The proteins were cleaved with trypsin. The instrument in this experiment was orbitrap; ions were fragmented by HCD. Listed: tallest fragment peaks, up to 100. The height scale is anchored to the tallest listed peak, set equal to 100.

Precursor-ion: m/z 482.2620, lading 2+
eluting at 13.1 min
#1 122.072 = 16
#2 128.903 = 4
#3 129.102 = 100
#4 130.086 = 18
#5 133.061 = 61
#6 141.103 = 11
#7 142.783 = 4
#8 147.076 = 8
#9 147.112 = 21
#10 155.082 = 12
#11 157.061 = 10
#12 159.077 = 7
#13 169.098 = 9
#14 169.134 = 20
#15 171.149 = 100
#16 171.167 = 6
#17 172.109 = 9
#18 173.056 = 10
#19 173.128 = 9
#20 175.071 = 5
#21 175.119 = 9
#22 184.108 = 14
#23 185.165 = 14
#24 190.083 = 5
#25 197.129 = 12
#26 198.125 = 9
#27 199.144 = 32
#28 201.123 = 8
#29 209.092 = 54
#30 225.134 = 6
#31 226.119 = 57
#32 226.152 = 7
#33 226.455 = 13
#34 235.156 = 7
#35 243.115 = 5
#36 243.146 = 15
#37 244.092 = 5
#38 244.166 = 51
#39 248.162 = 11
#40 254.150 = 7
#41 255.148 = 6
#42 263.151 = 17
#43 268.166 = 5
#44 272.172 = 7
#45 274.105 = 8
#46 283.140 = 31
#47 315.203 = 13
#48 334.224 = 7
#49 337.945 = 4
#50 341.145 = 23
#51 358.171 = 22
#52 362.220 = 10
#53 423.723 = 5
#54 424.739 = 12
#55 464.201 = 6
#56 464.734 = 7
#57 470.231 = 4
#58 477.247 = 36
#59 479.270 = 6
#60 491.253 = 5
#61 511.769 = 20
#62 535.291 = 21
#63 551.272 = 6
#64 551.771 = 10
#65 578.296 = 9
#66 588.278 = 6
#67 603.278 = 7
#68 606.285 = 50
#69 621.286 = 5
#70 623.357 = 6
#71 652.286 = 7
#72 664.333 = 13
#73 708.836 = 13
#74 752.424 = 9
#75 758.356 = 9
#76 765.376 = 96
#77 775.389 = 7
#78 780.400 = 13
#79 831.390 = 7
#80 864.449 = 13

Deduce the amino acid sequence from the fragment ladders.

At charge 2+, a precursor m/z of 482.2620 gives a neutral mass of 962.509 Da.

From a start of water plus a proton (19.018), the y ions read from the C-terminal end:
y1 147.112: +128.094 = K
y2 244.166: +97.054 = P
y3 315.203: +71.037 = A
y5 535.291: +220.088 = possibly G + Y (order not shown)
y6 664.333: +129.042 = E
y7 765.376: +101.043 = T
y8 864.449: +99.073 = V
From the end of the y ladder to the whole peptide (MH+): 99.07 = V

These singly charged ions give only part of the sequence: VVTE<gap 220.088>APK.

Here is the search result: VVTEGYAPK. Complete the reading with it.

GY accounts for the 220.088 gap (calc. 220.085).
Calculated mass 962.507 Da; observed 962.509 Da.

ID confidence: confident, 99%
Explained peaks: y1-H2O at 129.102, y1-NH3 at 130.086, y1 at 147.112, a2 at 171.149, b2 at 199.144, y2 at 244.166, y3 at 315.203, y8-H2O++ at 423.723, y5 at 535.291, y6 at 664.333, y7 at 765.376, y8 at 864.449